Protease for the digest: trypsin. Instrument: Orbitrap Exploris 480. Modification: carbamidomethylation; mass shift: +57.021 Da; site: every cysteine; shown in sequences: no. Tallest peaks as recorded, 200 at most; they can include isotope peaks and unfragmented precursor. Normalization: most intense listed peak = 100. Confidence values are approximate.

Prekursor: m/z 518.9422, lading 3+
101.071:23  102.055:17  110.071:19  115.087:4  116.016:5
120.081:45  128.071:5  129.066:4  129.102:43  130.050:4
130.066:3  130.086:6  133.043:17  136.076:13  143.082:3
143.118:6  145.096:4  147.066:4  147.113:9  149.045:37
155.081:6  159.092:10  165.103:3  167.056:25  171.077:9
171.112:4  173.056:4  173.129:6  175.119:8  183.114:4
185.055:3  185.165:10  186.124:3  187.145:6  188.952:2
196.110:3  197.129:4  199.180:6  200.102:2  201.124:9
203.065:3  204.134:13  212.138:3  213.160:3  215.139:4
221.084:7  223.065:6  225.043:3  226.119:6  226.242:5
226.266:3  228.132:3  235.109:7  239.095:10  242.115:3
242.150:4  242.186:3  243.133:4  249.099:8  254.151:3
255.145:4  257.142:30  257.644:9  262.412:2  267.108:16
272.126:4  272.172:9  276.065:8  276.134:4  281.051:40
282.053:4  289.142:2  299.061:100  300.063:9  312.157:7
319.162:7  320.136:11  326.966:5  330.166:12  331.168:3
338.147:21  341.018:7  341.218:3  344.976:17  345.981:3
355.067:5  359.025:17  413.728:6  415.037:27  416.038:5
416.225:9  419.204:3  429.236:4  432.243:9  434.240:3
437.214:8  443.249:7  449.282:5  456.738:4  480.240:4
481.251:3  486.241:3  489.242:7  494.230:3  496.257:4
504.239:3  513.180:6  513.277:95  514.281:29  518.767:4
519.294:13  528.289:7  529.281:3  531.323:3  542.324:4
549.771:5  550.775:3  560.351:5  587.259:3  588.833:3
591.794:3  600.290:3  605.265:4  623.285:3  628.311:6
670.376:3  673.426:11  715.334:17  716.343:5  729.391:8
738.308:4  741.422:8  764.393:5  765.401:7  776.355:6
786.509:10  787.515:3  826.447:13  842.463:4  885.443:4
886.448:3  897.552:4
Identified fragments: 175.119: y_1 +R, 272.172: y_2 +P, 416.225: y_4 +GS, 513.277: y_5 +P, 257.142: y_5++, 628.311: y_6 +D, 715.334: y_7 +S, 885.443: y_9 +AV, 481.251: y_14+++, 201.124: b_2 +LS, 330.166: b_3 +E, 443.249: b_4 +L, 542.324: b_5 +V, 670.376: b_6 +Q, 255.145: y_2-NH3, 200.102: y_4-NH3++, 183.114: b_2-H2O, 312.157: b_3-H2O, 173.129: a_2, 242.115: int PGS, 341.218: int LVQ, 429.236: int SELV, 101.071: imm(Q), 102.055: imm(E), 257.644: y_5++ iso1, 331.168: b_3 iso1, 514.281: y_5 iso1, 716.343: y_7 iso1, 886.448: y_9 iso1
Candidate: LSELVQAVSDPGSPR
P(correct): 99%
Monoisotopic mass: 1553.8049 Da
Matched intensity: 26%
Bonds covered: 12 of 14
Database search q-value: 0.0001
Measured neutral mass: 1553.805 Da
Order not fixed by the main ion series: A7-V8, G12-S13